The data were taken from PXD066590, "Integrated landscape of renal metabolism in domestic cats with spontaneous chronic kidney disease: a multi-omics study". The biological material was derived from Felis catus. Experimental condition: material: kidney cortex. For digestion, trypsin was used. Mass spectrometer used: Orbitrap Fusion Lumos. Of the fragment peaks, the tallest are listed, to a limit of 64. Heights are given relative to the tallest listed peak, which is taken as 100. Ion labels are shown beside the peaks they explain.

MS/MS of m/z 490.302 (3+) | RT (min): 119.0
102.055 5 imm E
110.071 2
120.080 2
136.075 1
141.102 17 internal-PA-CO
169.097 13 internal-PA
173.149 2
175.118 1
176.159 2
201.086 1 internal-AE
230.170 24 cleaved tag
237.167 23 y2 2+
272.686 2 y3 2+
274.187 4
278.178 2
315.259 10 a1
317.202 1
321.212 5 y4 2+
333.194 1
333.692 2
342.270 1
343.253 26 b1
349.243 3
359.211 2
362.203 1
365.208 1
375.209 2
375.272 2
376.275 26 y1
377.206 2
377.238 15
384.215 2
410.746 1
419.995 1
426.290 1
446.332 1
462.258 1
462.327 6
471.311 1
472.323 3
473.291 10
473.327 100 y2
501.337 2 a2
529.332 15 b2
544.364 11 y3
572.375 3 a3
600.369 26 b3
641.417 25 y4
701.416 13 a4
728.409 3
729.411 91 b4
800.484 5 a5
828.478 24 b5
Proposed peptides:
1. [TMT6plex]-IWAEVPAPK[TMT6plex]: secure
PTMs: a TMT 6/10/11-plex tag on the N-terminus and a TMT 6/10/11-plex tag on K9
Formula: C65[13C]8H115N13[15N]2O16
Monoisotopic mass: 1467.8855 Da
Intensity explained: 85%
Cleavages seen: 8 of 8
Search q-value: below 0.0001
Species: Felis catus
Measured neutral mass: 1467.884 Da